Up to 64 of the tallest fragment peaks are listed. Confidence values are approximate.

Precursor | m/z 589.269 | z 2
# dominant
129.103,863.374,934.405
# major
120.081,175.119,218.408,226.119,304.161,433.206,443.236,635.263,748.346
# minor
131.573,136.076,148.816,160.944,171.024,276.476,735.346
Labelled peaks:
| m/z | ion |
|---|---|
| 175.119 | y1+ |
| 226.119 | b3-H2O+ |
| 304.161 | y2+ |
| 433.206 | y3+ |
| 635.263 | y5+ |
| 748.346 | y6+ |
| 863.374 | y7+ |
| 934.405 | y8+ |
Best candidate: GSVADLSDEER
Estimated probability: 0.99
PTMs: none
Bond coverage: 7 of 10
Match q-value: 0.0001
From protein: glucan 1,3-beta-glucosidase (ALT_8732, A0AAN4PSR2)
Observed mass: 1176.523 Da
Termini: one end was not made by the enzyme

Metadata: Conditions of this sample: material: conidial surface peptides (trypsin shaving); medium: potato dextrose agar. Digest: trypsin. Tandem mass spectra were obtained on Q Exactive HF.